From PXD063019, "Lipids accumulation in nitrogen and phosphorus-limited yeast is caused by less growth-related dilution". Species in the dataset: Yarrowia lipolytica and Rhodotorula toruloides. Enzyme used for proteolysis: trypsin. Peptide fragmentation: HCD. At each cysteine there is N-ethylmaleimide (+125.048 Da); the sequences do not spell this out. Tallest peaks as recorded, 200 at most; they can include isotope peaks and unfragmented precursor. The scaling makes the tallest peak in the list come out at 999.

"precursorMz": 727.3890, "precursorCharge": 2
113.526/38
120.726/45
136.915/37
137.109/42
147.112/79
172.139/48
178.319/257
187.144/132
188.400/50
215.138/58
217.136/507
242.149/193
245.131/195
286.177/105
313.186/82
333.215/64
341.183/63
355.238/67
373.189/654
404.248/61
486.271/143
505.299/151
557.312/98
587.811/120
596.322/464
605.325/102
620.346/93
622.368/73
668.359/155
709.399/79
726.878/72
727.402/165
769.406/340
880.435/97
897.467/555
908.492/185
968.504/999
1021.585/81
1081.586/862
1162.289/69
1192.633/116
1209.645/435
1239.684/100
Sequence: MLQLAQTYTASVK (99%)
Mods: none | Formula: C64H108N16O20S | Calculated mass: 1452.7647 Da | Error: -0.8 ppm | Explained intensity: 75% | Cleavages seen: 10 of 12 | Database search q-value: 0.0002 | Observed mass: 1452.763 Da | Stretches of unproven order: M1-L2, S11-V12
Matched peaks: y9 (968.504), y10 (1081.586), b3 (373.189), y8 (897.467), a2 (217.136), y11-H2O 2+ (596.322), y11 (1209.645), y7 (769.406), b2 (245.131), internal-LQ (242.149), y6 (668.359), y5 (505.299), b4 (486.271), y11 2+ (605.325), b5 (557.312), y8-NH3 (880.435), internal-QLA (313.186), y1 (147.112), y3 (333.215), y4 (404.248)
Further peaks fit a co-eluting peptide: TIAFLAQSPQLHK (2+, m/z 727.41): b2 (215.138), b3 (286.177), y5 (622.368), y6 (709.399), y8 (908.492), y11 (1239.684)